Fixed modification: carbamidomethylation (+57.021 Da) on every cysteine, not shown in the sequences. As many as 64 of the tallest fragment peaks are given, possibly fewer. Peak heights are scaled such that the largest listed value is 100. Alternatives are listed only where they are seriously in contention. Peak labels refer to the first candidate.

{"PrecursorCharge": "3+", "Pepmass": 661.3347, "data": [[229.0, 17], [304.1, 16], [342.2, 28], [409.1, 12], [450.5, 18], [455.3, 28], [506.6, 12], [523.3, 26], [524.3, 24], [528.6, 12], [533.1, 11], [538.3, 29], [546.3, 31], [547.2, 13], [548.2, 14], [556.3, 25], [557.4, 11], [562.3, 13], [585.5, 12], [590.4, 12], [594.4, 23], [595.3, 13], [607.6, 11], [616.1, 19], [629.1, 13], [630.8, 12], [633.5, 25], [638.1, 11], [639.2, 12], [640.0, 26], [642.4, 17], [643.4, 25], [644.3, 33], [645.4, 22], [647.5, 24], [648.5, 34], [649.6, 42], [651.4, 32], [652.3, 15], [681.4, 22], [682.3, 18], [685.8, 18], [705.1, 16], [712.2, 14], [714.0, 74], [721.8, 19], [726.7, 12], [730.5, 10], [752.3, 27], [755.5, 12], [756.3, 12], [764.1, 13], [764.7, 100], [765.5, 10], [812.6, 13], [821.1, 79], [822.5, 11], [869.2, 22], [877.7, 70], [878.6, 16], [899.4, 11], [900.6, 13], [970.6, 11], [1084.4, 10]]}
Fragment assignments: 409.1 is y3 +SFR, 523.3 is y4 +N, 594.4 is y5 +A, 681.4 is y6 +S, 752.3 is y7 +A, 899.4 is y8 +M(ox), 629.1 is y11++ +N(deam)EI, 714.0 is y13++ +IG, 764.7 is y14++ +T, 821.1 is y15++ +L, 877.7 is y16++ +L, 342.2 is b3 +DIL, 455.3 is b4 +L, 556.3 is b5 +T, 970.6 is b9, 616.1 is b11++ +IM(ox), 730.5 is b14++ +ASA, 648.5 is y12-H2O++, 538.3 is b5-H2O, 651.4 is b12++ or b6-H2O, 557.4 is b5 M+1
Possible peptides:
1. DILLTIGN(deam)EIM(ox)ASANSFR [fairly confident]
Modifications: deamidation on N8 and oxidation on M11
Formula: C85H140N22O30S
Error: -0.2 ppm
Share of listed intensity explained: 49%
Residues the ladder does not order: D1-I2, I6-G7, N8-E9, S16-R18

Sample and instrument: Sample details: organism: Homo sapiens; material: ancient dental calculus. Proteolytic enzyme: trypsin. Fragment tolerance: 0.5 m/z.